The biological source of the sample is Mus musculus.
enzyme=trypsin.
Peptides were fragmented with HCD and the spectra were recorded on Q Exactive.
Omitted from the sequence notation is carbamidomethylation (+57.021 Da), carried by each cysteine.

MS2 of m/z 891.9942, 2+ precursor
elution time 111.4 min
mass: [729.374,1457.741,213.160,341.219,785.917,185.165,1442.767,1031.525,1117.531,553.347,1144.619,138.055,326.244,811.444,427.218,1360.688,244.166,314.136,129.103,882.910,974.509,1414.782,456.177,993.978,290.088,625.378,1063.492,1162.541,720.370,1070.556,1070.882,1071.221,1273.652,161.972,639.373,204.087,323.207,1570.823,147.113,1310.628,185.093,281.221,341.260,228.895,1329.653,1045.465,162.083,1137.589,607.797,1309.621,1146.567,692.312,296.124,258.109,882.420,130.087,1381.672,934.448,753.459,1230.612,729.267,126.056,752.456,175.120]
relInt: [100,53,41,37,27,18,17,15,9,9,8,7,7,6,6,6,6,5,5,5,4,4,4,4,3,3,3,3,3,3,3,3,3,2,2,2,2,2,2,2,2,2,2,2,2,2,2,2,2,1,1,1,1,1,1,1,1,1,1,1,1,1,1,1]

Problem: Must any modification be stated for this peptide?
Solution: No, nothing to report.

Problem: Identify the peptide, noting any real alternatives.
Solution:
  LVIPSELGYGERGAPPK | 99%

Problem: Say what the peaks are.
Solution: 129.10 [y1-H2O], 130.09 [y1-NH3], 147.11 [y1], 185.09 [PS internal], 185.17 [a2], 213.16 [b2], 244.17 [y2], 296.12 [PSE-H2O internal], 314.14 [PSE internal], 323.21 [y3-H2O], 326.24 [b3], 341.22 [y3], 427.22 [IPSE internal], 625.38 [y6], 639.37 [b6], 720.37 [y14-H2O(2+)], 729.37 [y14(2+)], 752.46 [b7], 785.92 [y15(2+)], 811.44 [y8], 974.51 [y9], 1031.53 [y10], 1144.62 [y11], 1273.65 [y12], 1360.69 [y13], 1442.77 [b14], 1457.74 [y14], 1570.82 [y15]

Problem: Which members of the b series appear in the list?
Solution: b2, b3, b6, b7 and b14.

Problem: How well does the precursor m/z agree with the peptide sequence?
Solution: Computed m/z 891.9911, giving +3.5 ppm error.

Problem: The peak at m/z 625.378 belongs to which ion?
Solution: m/z 625.378 corresponds to y6, i.e. the last 6 residues (RGAPPK), charge 1+.

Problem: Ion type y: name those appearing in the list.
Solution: y1, y2, y3, y6, y8, y9, y10, y11, y12, y13, y14 and y15.